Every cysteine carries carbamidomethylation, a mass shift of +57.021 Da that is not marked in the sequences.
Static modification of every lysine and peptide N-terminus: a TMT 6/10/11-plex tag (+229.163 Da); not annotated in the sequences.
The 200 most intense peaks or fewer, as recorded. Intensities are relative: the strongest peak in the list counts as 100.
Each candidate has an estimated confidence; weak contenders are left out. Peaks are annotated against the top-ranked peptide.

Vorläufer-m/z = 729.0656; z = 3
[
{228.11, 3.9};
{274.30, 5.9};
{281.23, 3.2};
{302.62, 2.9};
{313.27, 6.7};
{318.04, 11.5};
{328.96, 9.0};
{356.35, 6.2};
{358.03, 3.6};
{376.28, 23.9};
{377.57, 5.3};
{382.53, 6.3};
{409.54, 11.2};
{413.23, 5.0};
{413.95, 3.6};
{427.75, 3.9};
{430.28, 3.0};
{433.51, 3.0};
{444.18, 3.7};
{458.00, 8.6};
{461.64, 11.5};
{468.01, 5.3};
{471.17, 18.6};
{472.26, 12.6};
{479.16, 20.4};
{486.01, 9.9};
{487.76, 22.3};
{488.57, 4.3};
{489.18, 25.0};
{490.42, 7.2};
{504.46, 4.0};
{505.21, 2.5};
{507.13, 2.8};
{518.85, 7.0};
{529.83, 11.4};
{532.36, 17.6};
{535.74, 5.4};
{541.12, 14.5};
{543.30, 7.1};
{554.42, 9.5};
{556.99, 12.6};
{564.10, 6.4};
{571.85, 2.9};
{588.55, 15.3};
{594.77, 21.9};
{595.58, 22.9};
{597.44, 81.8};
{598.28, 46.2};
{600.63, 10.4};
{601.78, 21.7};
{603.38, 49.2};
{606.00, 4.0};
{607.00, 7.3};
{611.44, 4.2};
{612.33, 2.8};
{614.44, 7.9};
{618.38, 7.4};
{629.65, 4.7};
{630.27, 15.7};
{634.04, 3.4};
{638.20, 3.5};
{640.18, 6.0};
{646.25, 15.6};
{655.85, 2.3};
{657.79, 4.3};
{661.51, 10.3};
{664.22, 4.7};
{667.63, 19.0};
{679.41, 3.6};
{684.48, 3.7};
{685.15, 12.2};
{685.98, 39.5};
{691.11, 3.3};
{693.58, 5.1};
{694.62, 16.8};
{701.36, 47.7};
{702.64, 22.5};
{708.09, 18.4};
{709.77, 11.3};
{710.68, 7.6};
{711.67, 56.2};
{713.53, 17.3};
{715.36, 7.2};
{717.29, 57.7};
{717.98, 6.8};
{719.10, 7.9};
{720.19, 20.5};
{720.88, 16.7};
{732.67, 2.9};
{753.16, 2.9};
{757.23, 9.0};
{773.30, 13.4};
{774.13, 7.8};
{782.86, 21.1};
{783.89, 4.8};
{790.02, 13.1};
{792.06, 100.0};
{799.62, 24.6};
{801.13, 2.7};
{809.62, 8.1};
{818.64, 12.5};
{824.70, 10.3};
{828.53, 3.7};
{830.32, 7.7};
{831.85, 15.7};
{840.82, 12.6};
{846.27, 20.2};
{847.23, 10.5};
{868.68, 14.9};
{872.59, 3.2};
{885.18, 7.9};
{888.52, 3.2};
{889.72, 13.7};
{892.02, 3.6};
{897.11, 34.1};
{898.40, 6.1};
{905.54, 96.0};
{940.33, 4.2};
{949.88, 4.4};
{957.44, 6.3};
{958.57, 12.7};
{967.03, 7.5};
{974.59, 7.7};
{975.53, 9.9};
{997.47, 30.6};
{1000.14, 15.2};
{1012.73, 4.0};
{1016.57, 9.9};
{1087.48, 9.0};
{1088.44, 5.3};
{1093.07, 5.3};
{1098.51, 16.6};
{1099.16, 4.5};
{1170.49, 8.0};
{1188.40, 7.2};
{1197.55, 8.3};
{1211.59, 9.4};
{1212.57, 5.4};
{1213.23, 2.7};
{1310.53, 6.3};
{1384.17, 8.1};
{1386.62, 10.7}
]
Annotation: y(1) = 376.28; y(2) = 489.18; y(3) = 603.38; y(5) = 846.27; y(6) = 974.59; y(6) 2+ = 487.76; y(7) = 1087.48; y(8) 2+ = 594.77; y(10) = 1386.62; y(12) 2+ = 799.62; b(8) = 997.47; b(9) = 1098.51; b(10) = 1211.59; b(13) 2+ = 792.06; b(15) 2+ = 905.54; b(10)-H2O 2+ = 597.44; b(11)-H2O 2+ = 661.51; b(5) or y(10)-H2O 2+ = 685.15; y(5) M+1 = 847.23; y(7) M+1 = 1088.44; b(10) M+1 = 1212.57
Putative IDs:
1. PSSSPNPTTIQNENLK (0.99)
Precursor error: -1.9 ppm | Backbone bonds with an ion: 9 of 15 | Protein match: Kinase D-interacting substrate of 220 kDa (KIDINS220, Q9ULH0) | Taxon: Homo sapiens

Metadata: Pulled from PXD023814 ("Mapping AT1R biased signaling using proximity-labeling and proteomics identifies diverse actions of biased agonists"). The specimen is from Homo sapiens. Conditions of this sample: material: cells (streptavidin-enriched proximity-labeled proteins); genotype: doxycycline-inducible AT1R-APEX overexpression; extract: biotin-streptavidin enrichment; method: TMT multiplexed labeling, Orbitrap. The peptides come from proteins digested with trypsin. Fragmentation was done with CID. Fragment tolerance: 0.5 m/z.